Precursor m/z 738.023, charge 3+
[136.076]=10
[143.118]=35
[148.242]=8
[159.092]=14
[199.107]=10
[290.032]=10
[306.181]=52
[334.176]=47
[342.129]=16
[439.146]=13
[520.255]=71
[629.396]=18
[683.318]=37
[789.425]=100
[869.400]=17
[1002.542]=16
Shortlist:
- (cam)-IYWYWPEDNVC(cam)ELVIR: 0.40
Measured neutral mass: 2211.047 Da
Ions assigned: [(789.425, "y6"), (520.255, "b3"), (306.181, "a2"), (334.176, "b2"), (683.318, "b4"), (143.118, "a1"), (629.396, "y5"), (869.400, "b5"), (342.129, "internal PED"), (1002.542, "y8"), (159.092, "immonium W"), (136.076, "immonium Y")]

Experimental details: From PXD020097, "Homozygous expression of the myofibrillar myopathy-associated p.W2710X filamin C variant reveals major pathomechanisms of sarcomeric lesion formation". The biological material was derived from Mus musculus. Conditions of this sample: material: soleus muscle fiber sarcoplasm, laser-microdissected; extract: tryptic digest. The peptides result from digestion with trypsin. Analysis was carried out on Q Exactive.